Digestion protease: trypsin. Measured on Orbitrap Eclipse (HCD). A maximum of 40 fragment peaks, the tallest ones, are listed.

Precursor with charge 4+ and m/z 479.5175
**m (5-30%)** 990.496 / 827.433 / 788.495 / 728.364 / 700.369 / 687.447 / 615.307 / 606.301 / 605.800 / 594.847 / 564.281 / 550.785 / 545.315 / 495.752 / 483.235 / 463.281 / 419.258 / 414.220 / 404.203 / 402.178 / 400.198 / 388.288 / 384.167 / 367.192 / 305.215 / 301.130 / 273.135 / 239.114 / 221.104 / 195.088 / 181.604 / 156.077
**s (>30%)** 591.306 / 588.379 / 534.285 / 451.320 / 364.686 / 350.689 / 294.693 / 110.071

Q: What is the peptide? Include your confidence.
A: [+304.2071]-NDGHVYHTVHK[+304.2071]
How sure: confident
Alternatives: none found

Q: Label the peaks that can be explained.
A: 451.32 is y1 | 588.38 is y2 | 294.69 is y2++ | 687.45 is y3 | 788.50 is y4 | 463.28 is y5++ | 419.26 is b1 | 534.29 is b2 | 591.31 is b3 | 728.36 is b4 | 364.69 is b4++ | 827.43 is b5 | 414.22 is b5++ | 990.50 is b6 | 495.75 is b6++ | 564.28 is b7++ | 605.80 is b8-H2O++ | 700.37 is a4 | 195.09 is internal GH | 221.10 is internal HT-H2O | 239.11 is internal HT | 273.14 is internal YH-CO | 301.13 is internal YH | 384.17 is internal YHT-H2O | 400.20 is internal HVY | 402.18 is internal YHT | 110.07 is imm(H) | 305.22 is cleaved tag | 606.30 is b8-H2O++ M+1